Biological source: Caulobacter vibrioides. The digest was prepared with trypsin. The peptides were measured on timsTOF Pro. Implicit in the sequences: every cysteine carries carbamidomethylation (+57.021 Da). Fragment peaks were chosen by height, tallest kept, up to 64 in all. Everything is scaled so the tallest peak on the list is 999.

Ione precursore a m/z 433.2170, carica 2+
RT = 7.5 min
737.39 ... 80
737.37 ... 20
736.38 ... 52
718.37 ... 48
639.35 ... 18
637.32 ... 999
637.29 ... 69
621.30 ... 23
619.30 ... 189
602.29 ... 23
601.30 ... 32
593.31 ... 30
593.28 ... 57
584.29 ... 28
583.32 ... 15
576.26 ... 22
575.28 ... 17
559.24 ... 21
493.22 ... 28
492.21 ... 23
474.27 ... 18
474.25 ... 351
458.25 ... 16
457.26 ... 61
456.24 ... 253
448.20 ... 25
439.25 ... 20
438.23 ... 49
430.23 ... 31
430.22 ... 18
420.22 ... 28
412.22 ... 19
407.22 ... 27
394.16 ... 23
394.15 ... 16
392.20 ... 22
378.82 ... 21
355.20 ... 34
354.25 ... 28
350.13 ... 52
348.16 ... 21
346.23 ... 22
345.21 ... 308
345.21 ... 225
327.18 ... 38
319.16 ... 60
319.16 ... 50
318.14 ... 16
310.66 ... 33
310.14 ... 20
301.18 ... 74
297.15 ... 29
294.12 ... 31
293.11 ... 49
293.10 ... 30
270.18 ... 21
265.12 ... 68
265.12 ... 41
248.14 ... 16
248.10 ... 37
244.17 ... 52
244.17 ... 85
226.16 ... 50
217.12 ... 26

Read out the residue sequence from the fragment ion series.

The precursor, m/z 433.2170 with charge state 2+, has neutral mass 864.419 Da.

Reading the y ions from the C-terminus, with water plus a proton (19.018) as the start:
y2 244.17: +225.15 = a gap that fits K + P (order open)
y3 345.21: +101.04 = T
y4 474.25: +129.04 = E
y5 637.32: +163.07 = Y
y6 736.38: +99.06 = V
Subtracting the last y ion from MH+: 129.05 = E

From these steps alone: EVYET[225.15 Da].

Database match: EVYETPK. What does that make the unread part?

- PK: calculated 225.148, observed 225.15
Its calculated mass is 864.423 Da, and the precursor gives 864.419.

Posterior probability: 99%
Ion assignments: 637.32: y5 | 474.25: y4 | 345.21: y3 | 456.24: y4-H2O | 619.30: y5-H2O | 244.17: y2 | 319.16: y5++ | 736.38: y6 | 293.11: internal YE | 718.37: y6-H2O | 265.12: internal YE-CO | 394.16: internal YET